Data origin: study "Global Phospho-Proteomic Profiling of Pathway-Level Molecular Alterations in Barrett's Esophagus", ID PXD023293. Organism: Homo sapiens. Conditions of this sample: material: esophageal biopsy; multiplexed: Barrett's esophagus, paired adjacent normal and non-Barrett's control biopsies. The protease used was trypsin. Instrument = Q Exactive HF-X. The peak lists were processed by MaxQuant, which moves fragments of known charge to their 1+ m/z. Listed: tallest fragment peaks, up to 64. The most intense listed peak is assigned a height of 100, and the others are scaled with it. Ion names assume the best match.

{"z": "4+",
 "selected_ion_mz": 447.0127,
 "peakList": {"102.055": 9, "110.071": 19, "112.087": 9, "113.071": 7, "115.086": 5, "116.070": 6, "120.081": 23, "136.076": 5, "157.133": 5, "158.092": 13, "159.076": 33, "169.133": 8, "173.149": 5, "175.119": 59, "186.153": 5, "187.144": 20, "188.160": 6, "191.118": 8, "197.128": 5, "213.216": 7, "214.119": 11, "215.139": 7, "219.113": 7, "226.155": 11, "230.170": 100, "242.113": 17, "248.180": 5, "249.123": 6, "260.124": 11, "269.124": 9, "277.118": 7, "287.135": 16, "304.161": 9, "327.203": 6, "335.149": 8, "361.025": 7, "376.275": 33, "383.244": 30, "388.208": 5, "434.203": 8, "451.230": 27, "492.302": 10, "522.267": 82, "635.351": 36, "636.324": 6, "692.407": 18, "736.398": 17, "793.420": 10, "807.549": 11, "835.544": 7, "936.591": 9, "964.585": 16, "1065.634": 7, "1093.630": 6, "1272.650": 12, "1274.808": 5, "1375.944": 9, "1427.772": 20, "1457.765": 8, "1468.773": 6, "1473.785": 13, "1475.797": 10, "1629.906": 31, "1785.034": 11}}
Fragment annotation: 376.275: y1 +K(tmt); 692.407: y3 +C(cam)R; 835.544: b3 +(tmt)-TK(tmt)F; 964.585: b4 +E; 1093.630: b5 +E; 807.549: a3; 936.591: a4; 1065.634: a5; 1785.034: prec; 102.055: imm E; 112.087: imm R-17; 120.081: imm F; 230.170: whole tag
Interpretation: (tmt)-TK(tmt)FEEC(cam)RK(tmt) (prob. 0.90)
Error: -0.4 ppm
Share of listed intensity explained: 27%
Bonds covered: 4 of 7
Protein: Ran-specific GTPase-activating protein (RANBP1, P43487)
Residues: 153-160
Species: Homo sapiens
Residues the ladder does not order: T1-F3, C6-R7